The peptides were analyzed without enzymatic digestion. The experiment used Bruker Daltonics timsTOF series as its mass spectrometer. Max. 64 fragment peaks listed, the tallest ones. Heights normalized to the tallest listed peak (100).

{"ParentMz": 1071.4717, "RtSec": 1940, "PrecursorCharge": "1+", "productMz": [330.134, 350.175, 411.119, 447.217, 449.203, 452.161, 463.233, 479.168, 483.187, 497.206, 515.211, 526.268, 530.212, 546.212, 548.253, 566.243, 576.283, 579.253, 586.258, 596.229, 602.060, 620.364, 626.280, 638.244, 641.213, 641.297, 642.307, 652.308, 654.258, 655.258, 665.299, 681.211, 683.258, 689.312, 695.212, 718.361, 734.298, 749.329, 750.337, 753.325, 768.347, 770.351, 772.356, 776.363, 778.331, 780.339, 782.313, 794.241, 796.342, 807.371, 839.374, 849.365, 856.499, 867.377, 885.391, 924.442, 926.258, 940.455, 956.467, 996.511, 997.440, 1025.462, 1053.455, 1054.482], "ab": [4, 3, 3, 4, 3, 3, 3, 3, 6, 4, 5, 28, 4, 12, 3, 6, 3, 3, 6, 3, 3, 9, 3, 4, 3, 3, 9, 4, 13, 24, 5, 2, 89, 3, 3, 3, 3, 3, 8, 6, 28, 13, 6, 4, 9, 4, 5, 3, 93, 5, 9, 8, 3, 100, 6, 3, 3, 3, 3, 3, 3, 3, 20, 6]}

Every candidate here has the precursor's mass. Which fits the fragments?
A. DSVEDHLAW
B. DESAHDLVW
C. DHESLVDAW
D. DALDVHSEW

DSVEDHLAW, listed as A. Tally of matched b and y ions: 8 for A, 3 for B, 3 for C and 4 for D.

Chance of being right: 0.99
Peak assignments: b8 at 867.377; b7 at 796.342; b6 at 683.258; y4 at 526.268; a7 at 768.347; a6 at 655.258; prec-H2O at 1053.455; y6 at 770.351; b5 at 546.212; a8 at 839.374; b7-H2O at 778.331; b8-H2O at 849.365; prec-NH3 at 1054.482; y5 at 641.297; y8 at 956.467